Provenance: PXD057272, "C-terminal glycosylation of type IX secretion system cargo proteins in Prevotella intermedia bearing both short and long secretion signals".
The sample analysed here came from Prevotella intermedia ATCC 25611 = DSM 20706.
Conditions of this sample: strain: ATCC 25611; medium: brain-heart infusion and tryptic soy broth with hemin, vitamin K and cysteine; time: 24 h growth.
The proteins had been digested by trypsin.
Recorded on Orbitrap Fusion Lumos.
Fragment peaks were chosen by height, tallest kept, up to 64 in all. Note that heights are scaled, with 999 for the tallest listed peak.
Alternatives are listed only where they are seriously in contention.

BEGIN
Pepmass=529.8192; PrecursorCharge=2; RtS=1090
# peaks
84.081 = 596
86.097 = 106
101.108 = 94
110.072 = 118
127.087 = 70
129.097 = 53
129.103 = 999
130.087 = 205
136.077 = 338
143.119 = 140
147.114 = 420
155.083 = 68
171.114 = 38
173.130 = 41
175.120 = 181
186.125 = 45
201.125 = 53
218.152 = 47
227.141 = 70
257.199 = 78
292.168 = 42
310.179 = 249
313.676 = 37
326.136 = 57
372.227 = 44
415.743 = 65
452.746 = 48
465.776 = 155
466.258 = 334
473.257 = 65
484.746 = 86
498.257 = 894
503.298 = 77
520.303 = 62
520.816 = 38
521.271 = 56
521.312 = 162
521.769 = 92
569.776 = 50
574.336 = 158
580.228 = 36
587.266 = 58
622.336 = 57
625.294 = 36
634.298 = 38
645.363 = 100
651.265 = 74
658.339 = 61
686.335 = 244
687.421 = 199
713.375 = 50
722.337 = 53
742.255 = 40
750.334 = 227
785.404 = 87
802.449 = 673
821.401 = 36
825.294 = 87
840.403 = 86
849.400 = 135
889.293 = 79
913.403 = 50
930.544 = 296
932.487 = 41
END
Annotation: y7 = 802.449, imm K-NH3 = 84.081, y8 = 930.544, y6 = 687.421, y1 = 175.120, precursor-NH3++ = 521.312, y5 = 574.336, y8++ = 465.776, imm L/I = 86.097, a1 = 101.108, b2 = 257.199, y4 = 503.298, b3 = 372.227, precursor-H2O++ = 520.816
Best match: KKDLAQISR
How sure: confident
Other possibilities: n/a
Mods: none
Molecular formula: C45H83N15O14
Theoretical neutral mass: 1057.6244 Da
Precursor mass error: -0.5 ppm
Explained intensity: 30%
Backbone bonds with an ion: 6 of 8
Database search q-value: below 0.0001
Precursor neutral mass: 1057.624 Da
Likely interfering peptide: M[Oxidation]RM[Oxidation]EAVYK [z=2] - y1 = 147.114, y2 = 310.179, b4 = 580.228, b5 = 651.265, b6 = 750.334, b7 = 913.403